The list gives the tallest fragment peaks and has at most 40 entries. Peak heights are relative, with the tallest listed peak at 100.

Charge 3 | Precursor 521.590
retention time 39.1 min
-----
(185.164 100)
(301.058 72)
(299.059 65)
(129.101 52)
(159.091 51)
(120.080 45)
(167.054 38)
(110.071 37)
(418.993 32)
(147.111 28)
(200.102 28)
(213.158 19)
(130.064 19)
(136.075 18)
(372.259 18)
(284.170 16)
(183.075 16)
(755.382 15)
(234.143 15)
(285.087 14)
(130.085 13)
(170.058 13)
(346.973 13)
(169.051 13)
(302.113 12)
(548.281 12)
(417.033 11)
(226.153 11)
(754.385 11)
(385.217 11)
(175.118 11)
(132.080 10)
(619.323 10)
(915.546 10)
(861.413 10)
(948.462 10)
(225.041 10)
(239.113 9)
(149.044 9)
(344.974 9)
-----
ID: IVWDTSNQAYTHK - confident, 99%
Mods: none; Share of listed intensity explained: 42%; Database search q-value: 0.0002; Protein's organism: Nitrospira moscoviensis; Observed mass: 1561.748 Da
Annotation:
a2 185.164
y1-H2O 129.101
Imm-W 159.091
Imm-H 110.071
y1 147.111
b2 213.158
Imm-Y 136.075
y2 284.170
y1-NH3 130.085
y4 548.281
y3 385.217
y5 619.323
y7 861.413
y8 948.462

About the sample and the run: Sample organism: Nitrospira moscoviensis. The sample: run type: fraction series; strain: M-1; genome: NZ_CP011801.1; material: cells; medium: NOB mineral salts medium with nitrite; setting: membrane bioreactor, steady state; extract: soluble protein fraction, high pH reversed-phase fractionated; fraction: high pH fraction 5. The digesting enzyme was trypsin. MS used: Q Exactive.